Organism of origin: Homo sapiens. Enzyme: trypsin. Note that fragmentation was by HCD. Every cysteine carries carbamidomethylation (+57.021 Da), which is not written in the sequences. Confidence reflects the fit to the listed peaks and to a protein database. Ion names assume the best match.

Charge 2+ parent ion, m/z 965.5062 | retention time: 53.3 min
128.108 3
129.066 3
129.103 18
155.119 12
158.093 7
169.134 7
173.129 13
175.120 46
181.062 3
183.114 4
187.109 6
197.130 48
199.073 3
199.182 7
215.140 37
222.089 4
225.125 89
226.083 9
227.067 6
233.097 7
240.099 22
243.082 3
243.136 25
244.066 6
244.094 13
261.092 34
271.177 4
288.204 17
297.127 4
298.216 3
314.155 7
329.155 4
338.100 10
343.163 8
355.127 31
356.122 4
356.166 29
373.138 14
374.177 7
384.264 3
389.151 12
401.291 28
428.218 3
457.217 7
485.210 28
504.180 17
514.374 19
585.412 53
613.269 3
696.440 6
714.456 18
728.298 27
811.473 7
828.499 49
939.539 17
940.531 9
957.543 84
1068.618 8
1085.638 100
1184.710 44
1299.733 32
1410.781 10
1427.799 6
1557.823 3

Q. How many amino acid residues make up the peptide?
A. Number of residues: 16.

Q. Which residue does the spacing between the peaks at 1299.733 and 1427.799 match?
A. The gap equals 128.066 and corresponds to glutamine (Q), which has a residue mass of 128.059.

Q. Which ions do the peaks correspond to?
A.
175.120,y1 +R
288.204,y2 +L
401.291,y3 +L
514.374,y4 +L
585.412,y5 +A
714.456,y6 +E
828.499,y7 +N
957.543,y8 +E
1085.638,y9 +K
1184.710,y10 +V
1299.733,y11 +D
1427.799,y12 +Q
243.136,b2 +(+42.01)-SL
374.177,b3 +M
158.093,y1-NH3
271.177,y2-NH3
384.264,y3-NH3
696.440,y6-H2O
811.473,y7-NH3
939.539,y8-H2O
1068.618,y9-NH3
1410.781,y12-NH3
225.125,b2-H2O
356.166,b3-H2O
485.210,b4-H2O
613.269,b5-H2O
728.298,b6-H2O
215.140,a2
233.097,int. ME-CO
243.082,int. ME-H2O
244.094,int. QD
261.092,int. ME
298.216,int. ALL
343.163,int. QDV
355.127,int. EQD-H2O
373.138,int. EQD
389.151,int. MEQ
428.218,int. NEAL
504.180,int. MEQD

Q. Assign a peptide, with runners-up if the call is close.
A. (+42.01)-SLMEQDVKENEALLLR
Certainty: 0.99

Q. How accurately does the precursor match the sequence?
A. Calc. m/z 965.5011, error +5.2 ppm.

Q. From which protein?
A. Fermitin family homolog 2 (FERMT2, Q96AC1), residues 258 to 273.

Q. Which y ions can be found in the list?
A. y1, y2, y3, y4, y5, y6, y7, y8, y9, y10, y11 and y12.

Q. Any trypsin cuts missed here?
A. 1 missed, following K8.